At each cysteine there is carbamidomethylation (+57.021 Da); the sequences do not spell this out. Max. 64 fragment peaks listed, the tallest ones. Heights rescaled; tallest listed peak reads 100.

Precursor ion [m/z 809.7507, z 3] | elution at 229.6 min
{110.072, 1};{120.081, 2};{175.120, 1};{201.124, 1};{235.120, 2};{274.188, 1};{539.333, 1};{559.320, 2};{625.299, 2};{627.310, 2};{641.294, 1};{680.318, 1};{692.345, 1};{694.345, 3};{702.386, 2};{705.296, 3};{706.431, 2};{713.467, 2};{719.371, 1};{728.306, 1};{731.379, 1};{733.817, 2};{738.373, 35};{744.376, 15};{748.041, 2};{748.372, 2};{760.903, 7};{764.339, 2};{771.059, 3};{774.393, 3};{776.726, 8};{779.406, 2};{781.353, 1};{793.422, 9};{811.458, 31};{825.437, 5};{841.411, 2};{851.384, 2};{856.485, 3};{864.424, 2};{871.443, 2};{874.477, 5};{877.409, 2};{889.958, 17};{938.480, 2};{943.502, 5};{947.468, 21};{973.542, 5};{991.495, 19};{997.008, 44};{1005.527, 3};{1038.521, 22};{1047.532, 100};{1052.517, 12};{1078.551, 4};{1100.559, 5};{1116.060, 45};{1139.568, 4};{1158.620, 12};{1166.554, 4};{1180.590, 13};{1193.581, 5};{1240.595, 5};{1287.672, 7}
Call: VPHTVDEEALRPIFESFGEVR
ID confidence: very high, 99%
Alternatives: none in contention
Mods: none
Molecular formula: C109H167N29O34
Precursor mass error: +3.0 ppm
Matched intensity: 58%
Bonds covered: 12 of 20
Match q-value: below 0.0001
Source protein: RNA recognition motif domain-containing protein (BN1205_015220, B9PGV5)
Protein positions: 109-129
Neutral mass: 2426.230 Da
Residues whose order the peaks leave open: A9-R11, P12-E15, S16-E19
Marked peaks: {"110.07": "immonium H", "120.08": "immonium F", "175.12": "y1+", "201.12": "int TV", "235.12": "int PH", "274.19": "y2+", "694.35": "y6+", "744.38": "y19+++", "760.90": "y13++", "776.73": "y20+++", "825.44": "y14++", "889.96": "y15++", "938.48": "y16-H2O++", "947.47": "y16++", "997.01": "y17++", "1038.52": "y18-H2O++", "1047.53": "y18++", "1116.06": "y19++", "1180.59": "y10+"}

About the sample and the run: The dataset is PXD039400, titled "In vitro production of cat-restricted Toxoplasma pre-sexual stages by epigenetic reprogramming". Species listed for the study: Homo sapiens and Toxoplasma gondii RH. Conditions of this sample: strain: RH AP2XII-1 mAID / AP2XI-2 mAID; material: infected human foreskin fibroblast cells; genotype: AP2XII-1 and AP2XI-2 conditional double knockdown (auxin-inducible degron); treatment: indole-3-acetic acid (AP2 depletion); time: 48 h; medium: DMEM with 10% fetal bovine serum. The peptides result from digestion with trypsin. Spectra were acquired on Q Exactive HF.